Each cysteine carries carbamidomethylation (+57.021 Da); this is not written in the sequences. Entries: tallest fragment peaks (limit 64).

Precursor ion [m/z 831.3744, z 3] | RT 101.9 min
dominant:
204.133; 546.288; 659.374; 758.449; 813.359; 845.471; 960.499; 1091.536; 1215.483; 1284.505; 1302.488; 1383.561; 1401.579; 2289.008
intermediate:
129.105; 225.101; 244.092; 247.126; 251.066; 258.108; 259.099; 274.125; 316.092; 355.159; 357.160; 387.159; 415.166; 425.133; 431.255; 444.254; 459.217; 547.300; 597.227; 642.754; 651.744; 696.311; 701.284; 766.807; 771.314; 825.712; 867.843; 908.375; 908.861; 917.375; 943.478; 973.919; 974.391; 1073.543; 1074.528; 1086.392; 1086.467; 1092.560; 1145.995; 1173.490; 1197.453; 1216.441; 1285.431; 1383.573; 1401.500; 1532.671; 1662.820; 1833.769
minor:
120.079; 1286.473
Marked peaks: y2 (204.133); y4 (431.255); y5 (546.288); y6 (659.374); y7 (758.449); y8 (845.471); y9 (960.499); y10 (1091.536); b11 (1215.483); b12 (1302.488); b13 (1401.579); b13++ (701.284); b14++ (766.807); b16++ (867.843); b17 (1833.769); b17++ (917.375); b18++ (973.919); b21 (2289.008); b22++ (1173.490); y9-NH3 (943.478); y10-H2O (1073.543); y10-NH3 (1074.528); b11-H2O (1197.453); b12-H2O (1284.505); b12-H2O++ (642.754); b13-H2O (1383.561); b17-H2O++ (908.375); b17-NH3++ (908.861); b20-H2O++ (1086.467); precursor-NH3+++ (825.712); internal-DQ (244.092); internal-EQ (258.108)
Top hit: [+42.0106]-SEQSDVSHSSESVMDSVIDQVGK
Probability correct: 99%
Mods: acetylation on the N-terminus; Calculated mass: 2491.1020 Da; Backbone bonds with an ion: 11 of 22; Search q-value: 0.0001

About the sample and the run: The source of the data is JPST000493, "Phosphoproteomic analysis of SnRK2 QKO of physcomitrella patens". Digested with trypsin. What were the spectra measured on? TripleTOF 5600.